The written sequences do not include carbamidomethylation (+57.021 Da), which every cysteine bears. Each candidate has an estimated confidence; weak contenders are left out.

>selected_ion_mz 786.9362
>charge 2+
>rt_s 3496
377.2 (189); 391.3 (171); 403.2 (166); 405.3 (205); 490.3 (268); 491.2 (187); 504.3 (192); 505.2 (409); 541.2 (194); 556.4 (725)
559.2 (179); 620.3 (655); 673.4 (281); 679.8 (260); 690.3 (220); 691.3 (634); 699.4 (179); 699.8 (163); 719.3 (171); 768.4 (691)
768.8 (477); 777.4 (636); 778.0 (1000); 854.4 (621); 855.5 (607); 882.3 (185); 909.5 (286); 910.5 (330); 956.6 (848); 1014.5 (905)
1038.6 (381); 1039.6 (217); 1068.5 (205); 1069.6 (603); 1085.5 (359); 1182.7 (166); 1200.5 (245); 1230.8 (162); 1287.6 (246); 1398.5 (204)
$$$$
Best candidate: VQYILTSPDGRPVK, 99%
Error: -5.9 ppm; Explained intensity: 38%; Bond coverage: 8 of 13; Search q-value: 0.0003; Precursor neutral mass: 1571.858 Da; Stretches of unproven order: V1-Q2, P8-D9, G10-R11, P12-K14
Peak annotations: 391.3 [b3] | 504.3 [b4] | 556.4 [y5] | 673.4 [y12 2+] | 690.3 [a6] | 768.4 [y7] | 778.0 [precursor-H2O 2+] | 855.5 [y8] | 956.6 [y9] | 1069.6 [y10] | 1182.7 [y11] | 1230.8 [b11]

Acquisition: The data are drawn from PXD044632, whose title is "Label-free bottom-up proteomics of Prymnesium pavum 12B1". Origin (species): Prymnesium parvum. Sample conditions: strain: 12B1; material: lyophilized cell pellet; extract: tryptic peptides (urea/SDS lysate). The proteins were cleaved with trypsin. Instrument: Orbitrap Fusion (fragmentation by CID). Fragments were measured at unit resolution, so match them within 0.5 m/z.